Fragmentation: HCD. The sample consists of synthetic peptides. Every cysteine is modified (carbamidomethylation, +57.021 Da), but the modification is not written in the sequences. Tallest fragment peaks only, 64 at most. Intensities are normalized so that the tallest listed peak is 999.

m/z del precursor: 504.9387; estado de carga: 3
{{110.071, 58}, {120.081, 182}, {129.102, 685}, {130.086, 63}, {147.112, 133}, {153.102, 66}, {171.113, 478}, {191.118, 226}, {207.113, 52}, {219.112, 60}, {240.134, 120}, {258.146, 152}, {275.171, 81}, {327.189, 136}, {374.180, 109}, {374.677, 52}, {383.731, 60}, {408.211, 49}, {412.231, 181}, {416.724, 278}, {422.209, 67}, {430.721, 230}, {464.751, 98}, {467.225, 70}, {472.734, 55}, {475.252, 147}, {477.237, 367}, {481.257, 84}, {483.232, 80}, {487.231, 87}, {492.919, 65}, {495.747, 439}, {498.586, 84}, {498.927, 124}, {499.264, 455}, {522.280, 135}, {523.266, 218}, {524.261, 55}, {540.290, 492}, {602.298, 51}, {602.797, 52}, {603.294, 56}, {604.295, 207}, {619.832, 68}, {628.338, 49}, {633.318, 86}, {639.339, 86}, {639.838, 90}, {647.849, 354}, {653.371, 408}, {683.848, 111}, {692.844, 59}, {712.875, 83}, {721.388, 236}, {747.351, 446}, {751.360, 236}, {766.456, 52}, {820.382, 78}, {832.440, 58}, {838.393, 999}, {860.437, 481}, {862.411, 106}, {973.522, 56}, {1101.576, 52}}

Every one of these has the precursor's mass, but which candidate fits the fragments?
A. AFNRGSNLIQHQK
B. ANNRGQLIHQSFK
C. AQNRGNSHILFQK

Answer: A (AFNRGSNLIQHQK).

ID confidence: very high, 99%
Marked peaks: y1-H2O 129.102, y4 540.290, b8 860.437, prec-NH3+++ 499.264, b7 747.351, y5 653.371, y11++ 647.849, y12++ 721.388, b8++ 430.721, a2 191.118, y4-NH3 523.266, immonium F 120.081, y3 412.231, y2-NH3 258.146, y5++ 327.189, y4-H2O 522.280, y1 147.112, b12++ 683.848, b7++ 374.180, y11-NH3++ isotope 639.838, b6 633.318, y11-NH3++ 639.339, y12+++ 481.257, y12-NH3++ 712.875, y2 275.171, b8-NH3++ 422.209, y1-NH3 130.086, y6++ 383.731, b2 219.112, immonium H 110.071, a8 832.440, b9 973.522, y6 766.456, b10 1101.576